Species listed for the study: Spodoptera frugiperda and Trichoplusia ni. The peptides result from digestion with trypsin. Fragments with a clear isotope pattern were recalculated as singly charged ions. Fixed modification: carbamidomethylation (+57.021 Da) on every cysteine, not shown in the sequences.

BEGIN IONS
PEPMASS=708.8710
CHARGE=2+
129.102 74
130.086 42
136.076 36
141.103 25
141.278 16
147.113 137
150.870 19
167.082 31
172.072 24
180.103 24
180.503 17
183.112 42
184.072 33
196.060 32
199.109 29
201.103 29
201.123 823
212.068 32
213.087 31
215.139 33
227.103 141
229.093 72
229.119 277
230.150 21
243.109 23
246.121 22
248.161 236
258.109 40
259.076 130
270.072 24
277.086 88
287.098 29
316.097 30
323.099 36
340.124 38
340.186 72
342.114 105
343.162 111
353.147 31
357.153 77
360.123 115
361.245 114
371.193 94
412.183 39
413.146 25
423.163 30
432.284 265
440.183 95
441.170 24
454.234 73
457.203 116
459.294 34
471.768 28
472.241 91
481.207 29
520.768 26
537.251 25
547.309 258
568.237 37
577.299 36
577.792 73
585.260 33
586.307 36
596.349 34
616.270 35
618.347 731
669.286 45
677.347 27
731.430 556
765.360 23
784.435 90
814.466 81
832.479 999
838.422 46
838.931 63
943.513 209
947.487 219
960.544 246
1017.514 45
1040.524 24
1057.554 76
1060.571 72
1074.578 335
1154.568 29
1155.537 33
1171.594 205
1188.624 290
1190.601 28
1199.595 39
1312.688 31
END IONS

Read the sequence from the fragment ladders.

At charge 2+, a precursor m/z of 708.8710 gives a neutral mass of 1415.727 Da.

y-ion ladder, read starting at the C-terminus, from H2O plus a proton (19.018):
y1 147.113: +128.095 = K
y2 248.161: +101.048 = T
y3 361.245: +113.084 = L/I
y4 432.284: +71.039 = A
y5 547.309: +115.025 = D
y6 618.347: +71.038 = A
y7 731.430: +113.083 = L/I
y8 832.479: +101.049 = T
y9 960.544: +128.065 = Q
y10 1074.578: +114.034 = N
y11 1188.624: +114.046 = N
From the end of the y ladder to the whole peptide (MH+): 228.11 = a gap that may be D + L/I, or E + V, or M + P (this step gives no order)

b-ion series, N-terminus onward, starting at 1.007 (a proton):
b2 229.119: +228.112 = a gap that may be D + L/I, or E + V, or M + P (this step gives no order)
b3 343.162: +114.043 = N
b4 457.203: +114.041 = N
b5 585.260: +128.057 = Q

What the steps support is <gap 228.112>NNQTLADALTK; they leave the rest open. L stands for leucine or isoleucine, which have the same mass.

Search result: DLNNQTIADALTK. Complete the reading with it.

228.112 Da is DL, whose residues add up to 228.111.
Whole peptide: calculated 1415.726 Da, measured 1415.727.

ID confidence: 99%
Assigned peaks: 129.10 = y1-H2O | 130.09 = y1-NH3 | 147.11 = y1 | 201.12 = a2 | 215.14 = TI internal | 229.09 = NN internal | 229.12 = b2 | 230.15 = y2-H2O | 243.11 = NQ internal | 248.16 = y2 | 258.11 = ADA internal | 343.16 = b3 | 357.15 = NNQ internal | 361.25 = y3 | 371.19 = IADA internal | 432.28 = y4 | 440.18 = b4-NH3 | 457.20 = b4 | 471.77 = y9-H2O++ | 547.31 = y5 | 568.24 = b5-NH3 | 585.26 = b5 | 586.31 = y11-NH3++ | 618.35 = y6 | 669.29 = b6-NH3 | 731.43 = y7 | 814.47 = y8-H2O | 832.48 = y8 | 943.51 = y9-NH3 | 960.54 = y9 | 1057.55 = y10-NH3 | 1074.58 = y10 | 1171.59 = y11-NH3 | 1188.62 = y11